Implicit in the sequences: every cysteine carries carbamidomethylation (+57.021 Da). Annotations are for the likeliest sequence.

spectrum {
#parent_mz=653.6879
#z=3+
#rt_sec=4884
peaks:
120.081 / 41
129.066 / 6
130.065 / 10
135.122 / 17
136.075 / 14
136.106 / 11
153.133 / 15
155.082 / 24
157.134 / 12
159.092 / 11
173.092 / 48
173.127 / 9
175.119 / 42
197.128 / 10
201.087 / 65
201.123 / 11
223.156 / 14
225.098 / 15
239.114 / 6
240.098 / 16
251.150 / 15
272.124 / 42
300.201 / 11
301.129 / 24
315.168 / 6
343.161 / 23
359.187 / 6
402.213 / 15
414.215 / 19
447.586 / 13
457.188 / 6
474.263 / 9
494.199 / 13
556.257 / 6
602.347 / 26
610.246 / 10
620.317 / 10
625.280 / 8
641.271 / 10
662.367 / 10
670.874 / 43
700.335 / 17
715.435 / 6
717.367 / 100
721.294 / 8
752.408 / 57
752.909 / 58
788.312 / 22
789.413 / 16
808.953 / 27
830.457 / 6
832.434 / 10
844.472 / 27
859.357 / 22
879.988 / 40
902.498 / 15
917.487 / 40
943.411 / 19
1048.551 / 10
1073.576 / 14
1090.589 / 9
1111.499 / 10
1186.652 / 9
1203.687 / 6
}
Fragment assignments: y1 +R (175.119), y8 (1090.589), y9 +L (1203.687), y9++ (602.347), y10++ +H (670.874), y11++ +Y (752.408), y12++ +I (808.953), y13++ +A (844.472), y14++ +A (879.988), b2 +AE (201.087), b3 +A (272.124), b4 +A (343.161), y6-NH3 (832.434), y8-NH3 (1073.576), y9-NH3 (1186.652), y10-NH3++ (662.367), a2 (173.092), a4 (315.168), internal-HL-CO (223.156), internal-HL (251.150), internal-YH (301.129), internal-IYH (414.215), imm. F (120.081), imm. Y (136.075), y11++ iso1 (752.909)
What it could be:
- AEAAIYHLQLFEELRR (confident)
Modified residues: none | Molecular formula: C89H139N25O25 | Calculated monoisotopic mass: 1958.0374 Da | Intensity explained: 54% | Protein: Pyruvate kinase PKM (PKM, P14618) | Residues: 385-400 | Protein's organism: Homo sapiens | Precursor neutral mass: 1958.042 Da | Order taken from the database: A1-E2, Q9-R15

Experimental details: Source species: Homo sapiens. The sample: strain: HCA2-hTert; material: primary fibroblasts; genotype: wild type; treatment: heavy SILAC labeling (13C6 Arg, 13C6 Lys); time: 6 days of labeling; medium: SILAC MEM with 15% dialyzed FBS; setting: confluent quiescent culture. Frag. method: HCD.